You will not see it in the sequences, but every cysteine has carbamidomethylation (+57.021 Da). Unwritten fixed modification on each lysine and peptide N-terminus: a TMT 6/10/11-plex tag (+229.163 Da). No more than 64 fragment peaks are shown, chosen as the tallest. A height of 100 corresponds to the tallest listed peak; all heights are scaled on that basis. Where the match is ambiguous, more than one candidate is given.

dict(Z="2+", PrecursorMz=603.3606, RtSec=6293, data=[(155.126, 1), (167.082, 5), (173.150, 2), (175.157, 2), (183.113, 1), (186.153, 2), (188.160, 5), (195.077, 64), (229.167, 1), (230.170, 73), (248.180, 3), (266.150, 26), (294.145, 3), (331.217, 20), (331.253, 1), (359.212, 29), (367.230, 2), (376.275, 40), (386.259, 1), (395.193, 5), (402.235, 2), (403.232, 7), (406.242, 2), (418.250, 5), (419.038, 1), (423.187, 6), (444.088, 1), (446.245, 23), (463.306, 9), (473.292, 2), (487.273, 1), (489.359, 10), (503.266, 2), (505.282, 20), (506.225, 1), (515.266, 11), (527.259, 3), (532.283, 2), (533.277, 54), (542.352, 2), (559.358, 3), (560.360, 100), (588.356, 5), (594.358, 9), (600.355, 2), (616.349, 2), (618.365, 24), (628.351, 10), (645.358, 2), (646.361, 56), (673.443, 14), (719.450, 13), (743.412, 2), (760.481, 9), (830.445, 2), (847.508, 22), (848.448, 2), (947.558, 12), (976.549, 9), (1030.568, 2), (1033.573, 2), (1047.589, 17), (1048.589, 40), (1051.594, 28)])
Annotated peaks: 376.275 -> y_1, 463.306 -> y_2, 560.360 -> y_3, 673.443 -> y_4, 760.481 -> y_5, 847.508 -> y_6, 359.212 -> b_1, 446.245 -> b_2, 533.277 -> b_3, 646.361 -> b_4, 743.412 -> b_5, 830.445 -> b_6, 542.352 -> y_3-H2O, 515.266 -> b_3-H2O, 628.351 -> b_4-H2O, 331.217 -> a_1, 418.250 -> a_2, 505.282 -> a_3, 618.365 -> a_4, 594.358 -> p-H2O^2, 230.170 -> cleaved tag
Putative IDs:
* ESSLPSK (confident)
Mods: only the fixed ones; Theoretical neutral mass: 1204.7069 Da; Intensity explained: 64%; Backbone bonds with an ion: 6 of 6; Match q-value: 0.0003; Taxon: Homo sapiens; Order not fixed by the main ion series: none

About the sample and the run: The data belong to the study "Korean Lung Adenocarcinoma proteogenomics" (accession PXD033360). The sample originates from Homo sapiens. Sample details: material: lung tissue; clinical group: never-smoker lung adenocarcinoma without EGFR or ALK alteration; extract: tryptic peptides, high-pH reversed-phase fraction, global proteome; fraction: 14. Enzyme: trypsin. Fragment spectra were generated by HCD and measured on Q Exactive.